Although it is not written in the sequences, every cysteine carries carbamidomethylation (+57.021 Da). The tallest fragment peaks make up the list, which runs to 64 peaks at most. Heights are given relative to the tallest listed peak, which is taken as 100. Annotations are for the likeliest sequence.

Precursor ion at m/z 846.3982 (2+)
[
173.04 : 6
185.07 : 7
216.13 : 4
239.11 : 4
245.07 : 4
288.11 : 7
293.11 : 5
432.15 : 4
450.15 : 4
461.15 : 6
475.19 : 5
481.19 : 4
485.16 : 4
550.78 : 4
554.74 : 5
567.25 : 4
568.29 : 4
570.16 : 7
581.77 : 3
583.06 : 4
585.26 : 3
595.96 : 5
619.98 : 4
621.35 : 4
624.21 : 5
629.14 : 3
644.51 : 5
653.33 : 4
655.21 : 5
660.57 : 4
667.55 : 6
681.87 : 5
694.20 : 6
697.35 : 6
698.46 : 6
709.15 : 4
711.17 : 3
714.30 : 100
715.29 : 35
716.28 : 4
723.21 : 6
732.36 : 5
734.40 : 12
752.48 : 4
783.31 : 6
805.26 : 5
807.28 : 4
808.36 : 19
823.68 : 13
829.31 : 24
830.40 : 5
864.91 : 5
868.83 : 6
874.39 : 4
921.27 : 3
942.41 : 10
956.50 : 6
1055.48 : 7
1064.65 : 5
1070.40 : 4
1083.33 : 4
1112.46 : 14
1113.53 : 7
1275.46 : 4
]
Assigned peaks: 714.30 y6, 829.31 y7, 942.41 y8, 1055.48 y9, 1112.46 y10, 173.04 b2, 288.11 b3, 485.16 y4-H2O, 697.35 y6-NH3, 732.36 b7-H2O, 715.29 y6 isotope, 830.40 y7 isotope, 1113.53 y10 isotope
Top candidate: TADEYGLIDPNEQAR
Conf.: very high, 99%
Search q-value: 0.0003
From protein: Uncharacterized protein (Tery_4197, Q10X23)
Residues: 40-54
Organism: Trichodesmium erythraeum
Neutral mass: 1690.782 Da
Order not shown by the fragments: T1-A2, E4-Y5, P10-R15

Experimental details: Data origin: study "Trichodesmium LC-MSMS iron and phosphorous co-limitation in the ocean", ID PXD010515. Sample origin: Trichodesmium erythraeum IMS101. Conditions of this sample: strain: IMS101. For digestion, trypsin was used. The measurements were made on Orbitrap Fusion. Expect fragment mass errors of up to 0.5 m/z.